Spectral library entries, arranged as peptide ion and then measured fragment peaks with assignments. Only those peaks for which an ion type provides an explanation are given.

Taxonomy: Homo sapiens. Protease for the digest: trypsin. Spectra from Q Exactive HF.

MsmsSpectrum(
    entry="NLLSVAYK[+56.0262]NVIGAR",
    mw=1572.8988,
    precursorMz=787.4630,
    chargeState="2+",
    mzs=[175.119, 183.113, 200.140, 201.123, 228.134, 299.172, 303.176, 323.208, 341.220, 410.240, 416.262, 428.247, 629.374, 813.490, 976.559, 1047.599, 1146.671, 1233.696, 1346.766],
    intensities=[37, 12, 100, 10, 78, 8, 34, 14, 52, 21, 18, 10, 27, 25, 54, 99, 31, 75, 25],
    ion=["y1", "internal-LS-H2O", "a2", "internal-LS", "b2", "internal-K[+56.0262]N", "y3", "b3-H2O", "b3", "b4-H2O", "y4", "b4", "y6", "y7", "y8", "y9", "y10", "y11", "y12"]
)
ID confidence: 0.90

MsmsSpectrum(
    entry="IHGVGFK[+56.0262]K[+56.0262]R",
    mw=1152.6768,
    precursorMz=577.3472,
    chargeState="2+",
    mzs=[110.072, 175.119, 195.088, 223.156, 251.151, 294.156, 308.173, 342.216, 359.240, 379.246, 389.220, 407.242, 520.805, 526.340, 543.365, 690.429, 747.453, 846.521, 886.516, 903.542, 1040.610],
    intensities=[27, 8, 12, 13, 46, 5, 17, 3, 2, 3, 2, 2, 41, 2, 3, 4, 27, 15, 4, 100, 2],
    ion=["imm. H", "y1", "internal-HG", "a2", "b2", "internal-HGV", "b3", "y2-NH3", "y2", "a4", "b7-H2O++", "b4", "y8++", "y3-NH3", "y3", "y4", "y5", "y6", "y7-NH3", "y7", "y8"]
)
ID confidence: 0.90

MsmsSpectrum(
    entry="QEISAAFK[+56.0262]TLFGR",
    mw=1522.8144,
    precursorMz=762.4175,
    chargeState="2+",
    mzs=[120.081, 175.119, 230.114, 232.141, 240.098, 258.109, 353.183, 354.165, 371.194, 379.211, 492.293, 593.344, 753.407, 777.469, 924.530, 995.568, 1066.606, 1153.637, 1266.729],
    intensities=[32, 57, 45, 24, 72, 67, 26, 17, 22, 31, 16, 50, 32, 46, 59, 71, 51, 100, 50],
    ion=["imm. F", "y1", "a2", "y2", "b2-H2O", "b2", "b3-H2O", "b3-NH3", "b3", "y3", "y4", "y5", "prec-H2O++", "y6", "y7", "y8", "y9", "y10", "y11"]
)
ID confidence: 0.90